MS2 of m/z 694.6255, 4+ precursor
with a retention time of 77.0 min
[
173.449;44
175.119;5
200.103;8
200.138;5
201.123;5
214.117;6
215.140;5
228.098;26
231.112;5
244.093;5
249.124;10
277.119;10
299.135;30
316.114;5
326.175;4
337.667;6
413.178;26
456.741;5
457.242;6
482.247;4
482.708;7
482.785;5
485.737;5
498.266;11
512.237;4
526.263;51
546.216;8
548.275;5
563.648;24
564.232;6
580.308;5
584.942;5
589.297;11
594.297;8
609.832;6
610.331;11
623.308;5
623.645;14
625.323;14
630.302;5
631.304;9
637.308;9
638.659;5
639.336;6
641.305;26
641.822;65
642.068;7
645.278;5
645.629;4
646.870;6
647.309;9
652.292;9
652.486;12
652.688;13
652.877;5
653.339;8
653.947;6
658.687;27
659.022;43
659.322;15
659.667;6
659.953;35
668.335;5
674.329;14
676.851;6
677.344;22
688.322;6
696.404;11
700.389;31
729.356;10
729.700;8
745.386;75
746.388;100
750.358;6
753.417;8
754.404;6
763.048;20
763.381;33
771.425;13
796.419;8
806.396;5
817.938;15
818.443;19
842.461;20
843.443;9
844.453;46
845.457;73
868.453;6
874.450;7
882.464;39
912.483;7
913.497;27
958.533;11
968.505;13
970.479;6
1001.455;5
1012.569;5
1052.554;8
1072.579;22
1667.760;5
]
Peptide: AAAKPAEETVKPVVNEEVAAAPVEEVK, 90%
Theoretical neutral mass: 2774.4702 Da | Precursor mass error: +1.0 ppm | Intensity explained: 15% | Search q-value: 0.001 | Species: Enterocloster hominis | Precursor neutral mass: 2774.473 Da | Residues the ladder does not order: K4-V10, K11-V13, P22-K27
Labelled peaks: 214.117 [b3], 646.870 [b13++], 696.404 [b14++], 700.389 [y6], 753.417 [b15++], 754.404 [y7-NH3], 771.425 [y7], 817.938 [b16++], 818.443 [b16++ isotope], 842.461 [y8], 882.464 [b17++], 913.497 [y9], 968.505 [b10], 1012.569 [y10]

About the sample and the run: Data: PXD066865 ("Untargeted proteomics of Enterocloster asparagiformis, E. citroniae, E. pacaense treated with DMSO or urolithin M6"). Recorded for this sample: material: cell lysate; treatment: vehicle (DMSO); time: 4 h. The protease used was trypsin. For these measurements the instrument was Orbitrap Fusion.